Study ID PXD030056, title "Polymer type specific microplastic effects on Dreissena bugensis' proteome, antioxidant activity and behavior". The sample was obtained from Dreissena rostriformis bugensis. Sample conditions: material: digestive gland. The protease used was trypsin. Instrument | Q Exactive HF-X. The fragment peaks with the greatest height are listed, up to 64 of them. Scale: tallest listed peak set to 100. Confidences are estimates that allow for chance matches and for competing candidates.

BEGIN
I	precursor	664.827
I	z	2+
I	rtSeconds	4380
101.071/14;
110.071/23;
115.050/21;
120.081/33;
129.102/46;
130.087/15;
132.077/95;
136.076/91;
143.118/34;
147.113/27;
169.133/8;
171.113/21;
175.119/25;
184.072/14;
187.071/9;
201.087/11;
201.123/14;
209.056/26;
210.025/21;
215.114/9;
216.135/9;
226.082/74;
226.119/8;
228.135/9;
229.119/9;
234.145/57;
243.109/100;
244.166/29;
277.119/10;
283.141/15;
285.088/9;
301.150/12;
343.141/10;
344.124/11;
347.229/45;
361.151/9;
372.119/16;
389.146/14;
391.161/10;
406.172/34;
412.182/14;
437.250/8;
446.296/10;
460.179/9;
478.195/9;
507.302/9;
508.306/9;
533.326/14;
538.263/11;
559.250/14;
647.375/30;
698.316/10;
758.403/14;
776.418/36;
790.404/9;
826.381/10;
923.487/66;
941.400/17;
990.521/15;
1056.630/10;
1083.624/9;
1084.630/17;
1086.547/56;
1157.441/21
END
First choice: NQYFENSVISK
Estimated confidence: 99%
Modified residues: none
Monoisotopic mass: 1327.6408 Da
Protein match: SET protein (DPMN_149812, A0A9D4FEH6)
Neutral mass: 1327.639 Da
Residues the ladder does not order: N1-Q2
Peak annotations: y1 +K at 147.113 | y2 +S at 234.145 | y3 +I at 347.229 | y4 +V at 446.296 | y5 +S at 533.326 | y6 +N at 647.375 | y7 +E at 776.418 | y8 +F at 923.487 | y9 +Y at 1086.547 | b2 +NQ at 243.109 | b3 +Y at 406.172 | y1-H2O at 129.102 | y1-NH3 at 130.087 | y2-H2O at 216.135 | y7-H2O at 758.403 | b2-NH3 at 226.082 | b3-NH3 at 389.146 | a2 at 215.114 | int IS at 201.123 | int FE at 277.119 | int NSV-H2O at 283.141 | int NSV at 301.150 | int FEN at 391.161 | int FENS at 478.195 | Q immonium at 101.071 | F immonium at 120.081 | Y immonium at 136.076